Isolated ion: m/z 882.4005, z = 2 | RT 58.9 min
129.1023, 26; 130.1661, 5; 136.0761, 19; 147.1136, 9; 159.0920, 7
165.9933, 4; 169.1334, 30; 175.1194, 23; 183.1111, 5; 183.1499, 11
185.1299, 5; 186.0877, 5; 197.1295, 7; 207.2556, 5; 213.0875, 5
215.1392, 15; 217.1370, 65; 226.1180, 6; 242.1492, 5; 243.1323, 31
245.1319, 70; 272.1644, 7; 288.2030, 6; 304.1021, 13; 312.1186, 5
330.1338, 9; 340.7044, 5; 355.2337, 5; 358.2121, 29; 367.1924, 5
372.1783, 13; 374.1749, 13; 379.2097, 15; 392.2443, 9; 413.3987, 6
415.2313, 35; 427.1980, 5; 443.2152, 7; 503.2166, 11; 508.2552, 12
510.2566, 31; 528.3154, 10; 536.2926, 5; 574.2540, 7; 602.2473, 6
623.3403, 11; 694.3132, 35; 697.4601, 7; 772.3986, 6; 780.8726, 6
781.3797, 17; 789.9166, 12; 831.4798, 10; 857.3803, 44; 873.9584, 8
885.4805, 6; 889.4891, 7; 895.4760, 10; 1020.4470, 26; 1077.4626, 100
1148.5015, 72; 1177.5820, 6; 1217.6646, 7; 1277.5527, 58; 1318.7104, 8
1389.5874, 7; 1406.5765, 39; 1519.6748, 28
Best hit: IMLEEAGYYGEEGFR
Probability correct: 0.99
Not ruled out: none in contention
Error: -0.4 ppm
Explained intensity: 63%
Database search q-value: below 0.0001
Observed mass: 1762.786 Da
Order not shown by the fragments: I1-M2, G10-E11, G13-F14
Annotated peaks:
m/z 1077.4626: y9
m/z 1148.5015: y10
m/z 245.1319: b2
m/z 217.1370: a2
m/z 1277.5527: y11
m/z 857.3803: y7
m/z 1406.5765: y12
m/z 694.3132: y6
m/z 243.1323: internal LE
m/z 358.2121: b3
m/z 1519.6748: y13
m/z 1020.4470: y8
m/z 175.1194: y1
m/z 136.0761: immonium Y
m/z 379.2097: y3
m/z 215.1392: internal LE-CO
m/z 372.1783: internal LEE
m/z 374.1749: internal MLE
m/z 508.2552: y4
m/z 503.2166: internal MLEE
m/z 443.2152: internal LEEA

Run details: Sample: Maribacter sp. MAR_2009_72. Sample conditions: strain: MAR_2009_72 (DSM 29384); material: cells; medium: HaHa_100V with 0.3 g/L casamino acids; treatment: galactose; dose: 2 g/L; time: harvest at OD600 0.25. The peptides result from digestion with trypsin. Acquired on Q Exactive HF with HCD.